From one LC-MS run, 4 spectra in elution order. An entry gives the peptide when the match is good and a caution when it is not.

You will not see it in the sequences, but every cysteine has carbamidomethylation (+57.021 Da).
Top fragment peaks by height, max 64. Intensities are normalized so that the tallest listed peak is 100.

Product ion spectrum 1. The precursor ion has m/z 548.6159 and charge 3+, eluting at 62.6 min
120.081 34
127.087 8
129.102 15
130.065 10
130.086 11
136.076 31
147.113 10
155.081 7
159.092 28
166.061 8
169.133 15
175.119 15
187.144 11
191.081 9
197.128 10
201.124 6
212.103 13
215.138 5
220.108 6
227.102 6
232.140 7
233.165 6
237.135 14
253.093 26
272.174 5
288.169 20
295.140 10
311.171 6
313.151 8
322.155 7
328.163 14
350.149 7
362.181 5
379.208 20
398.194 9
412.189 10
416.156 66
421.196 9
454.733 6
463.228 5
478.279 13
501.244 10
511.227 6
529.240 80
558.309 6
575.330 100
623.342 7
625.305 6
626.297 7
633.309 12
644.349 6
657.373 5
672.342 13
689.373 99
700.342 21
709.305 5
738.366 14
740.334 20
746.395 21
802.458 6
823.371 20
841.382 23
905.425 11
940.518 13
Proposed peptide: DHYIPNTLNPVFGR via the M+1 peak [90%]
Chemical formula: C75H111N21O21; Matched intensity: 70%
Peak labels: 575.330 y5, 689.373 y6, 529.240 b4, 416.156 b3, 120.081 imm F, 136.076 imm Y, 253.093 b2, 841.382 b7, 823.371 b7-H2O, 288.169 y5++, 379.208 y3, 740.334 b6, 175.119 y1, 169.133 PV-CO internal, 672.342 y6-NH3, 478.279 y4, 212.103 PN internal, 187.144 TL-CO internal, 501.244 a4, 295.140 PNT-H2O internal, 197.128 PV internal, 412.189 b7-H2O++, 421.196 b7++, 313.151 PNT internal, 626.297 b5, 232.140 y2, 802.458 y7, 311.171 NPV internal, 511.227 b4-H2O, 558.309 y5-NH3, 362.181 y3-NH3, 215.138 TL internal

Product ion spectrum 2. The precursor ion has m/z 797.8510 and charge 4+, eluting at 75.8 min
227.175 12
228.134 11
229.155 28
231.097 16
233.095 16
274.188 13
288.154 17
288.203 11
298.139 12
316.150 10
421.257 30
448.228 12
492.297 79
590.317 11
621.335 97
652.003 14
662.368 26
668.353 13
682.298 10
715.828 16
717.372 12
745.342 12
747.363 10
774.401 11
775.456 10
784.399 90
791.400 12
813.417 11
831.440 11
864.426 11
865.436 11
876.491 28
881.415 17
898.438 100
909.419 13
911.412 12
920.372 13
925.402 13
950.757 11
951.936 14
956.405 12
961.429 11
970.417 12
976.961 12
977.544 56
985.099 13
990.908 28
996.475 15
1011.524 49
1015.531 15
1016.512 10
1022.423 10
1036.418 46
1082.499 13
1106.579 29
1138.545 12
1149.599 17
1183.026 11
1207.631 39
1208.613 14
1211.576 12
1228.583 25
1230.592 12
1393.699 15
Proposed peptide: (carb)-MTEEEVEM(ox)LVAGHEDSNGCINYEAFVR [75%]; (carb)-M(ox)TEEEVEMLVAGHEDSNGCINYEAFVR [15%]
The peaks do not settle the modification site.
Peak labels, assuming the first: 898.438 y7, 621.335 y5, 784.399 y6, 492.297 y4, 1011.524 y8, 421.257 y3, 1228.583 y10, 881.415 y7-NH3, 274.188 y2, 925.402 y16-H2O++, 228.134 VAG internal

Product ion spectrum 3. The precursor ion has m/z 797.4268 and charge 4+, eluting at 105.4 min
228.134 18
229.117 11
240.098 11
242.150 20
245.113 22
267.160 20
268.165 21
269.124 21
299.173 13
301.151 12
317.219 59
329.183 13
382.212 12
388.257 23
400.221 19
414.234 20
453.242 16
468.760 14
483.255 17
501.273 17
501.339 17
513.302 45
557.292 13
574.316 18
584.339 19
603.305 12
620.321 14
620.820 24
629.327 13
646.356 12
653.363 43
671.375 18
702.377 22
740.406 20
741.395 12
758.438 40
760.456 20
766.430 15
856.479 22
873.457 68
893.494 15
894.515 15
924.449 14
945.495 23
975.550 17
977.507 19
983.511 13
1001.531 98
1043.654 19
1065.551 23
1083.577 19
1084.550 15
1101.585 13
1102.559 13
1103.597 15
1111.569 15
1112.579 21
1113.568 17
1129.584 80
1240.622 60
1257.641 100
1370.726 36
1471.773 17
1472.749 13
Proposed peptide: LTAQVASLTSELTTLNATIQQQDQELAGLK via the M+1 peak [70%]; LTAQVASLTSELTTLN(deam)ATIQQQDQELAGLK [20%]
The extra dalton could be deamidation or an isotope peak.
Peak labels, assuming the first: 1257.641 y11, 1001.531 y9, 1129.584 y10, 873.457 y8, 1240.622 y11-NH3, 317.219 y3, 513.302 b5, 653.363 b7-H2O, 758.438 y7, 1370.726 y12, 620.820 y11-NH3++, 388.257 y4, 1112.579 y10-H2O M+1, 268.165 b3-H2O, 414.234 b4, 242.150 IQ internal, 584.339 b6, 977.507 y18-H2O++, 1083.577 b11-H2O, 400.221 TAQV internal, 671.375 b7, 228.134 QV internal, 1471.773 y13, 501.273 y9++, 501.339 y5, 1111.569 y10-H2O, 1084.550 b11-NH3, 620.321 y11-H2O++, 1101.585 b11, 329.183 TLN internal, 299.173 AQV internal, 629.327 y11++, 983.511 y9-H2O, 301.151 TAQ internal

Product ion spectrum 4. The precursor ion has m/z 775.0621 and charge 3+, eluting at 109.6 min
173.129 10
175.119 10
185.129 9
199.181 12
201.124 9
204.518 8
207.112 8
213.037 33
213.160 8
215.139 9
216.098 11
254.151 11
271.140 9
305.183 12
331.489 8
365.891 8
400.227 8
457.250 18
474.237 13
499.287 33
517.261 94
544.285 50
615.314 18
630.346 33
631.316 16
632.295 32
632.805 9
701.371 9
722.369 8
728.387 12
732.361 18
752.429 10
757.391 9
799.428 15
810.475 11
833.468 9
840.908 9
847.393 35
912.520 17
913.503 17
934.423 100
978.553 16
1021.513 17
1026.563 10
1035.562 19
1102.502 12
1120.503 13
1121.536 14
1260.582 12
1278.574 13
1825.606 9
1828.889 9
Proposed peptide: FSGNLLVSLLGTWSDTSSGGPAR via the M+1 peak [85%]; FSGN(deam)LLVSLLGTWSDTSSGGPAR [5%]
The extra dalton could be deamidation or an isotope peak.
Chemical formula: C102H160N28O34; Matched intensity: 35%
Peak labels, assuming the first: 934.423 y10, 544.285 y6, 847.393 y9, 457.250 y5, 615.314 b6-NH3, 732.361 y8, 631.316 y7, 1120.503 y11, 1278.574 y13, 1102.502 y11-H2O, 175.119 y1, 207.112 a2, 400.227 y4

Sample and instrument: This sample is of Homo sapiens origin. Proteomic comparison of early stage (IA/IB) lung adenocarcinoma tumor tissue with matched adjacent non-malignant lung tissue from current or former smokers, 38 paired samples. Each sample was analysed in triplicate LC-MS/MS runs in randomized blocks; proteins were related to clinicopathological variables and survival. The sample: material: lung tissue; clinical group: adjacent non-malignant lung tissue; method: nanoLC-MS/MS, Q Exactive Plus, data-dependent, label-free. Peptides were produced with trypsin as the protease. Fragmented by HCD.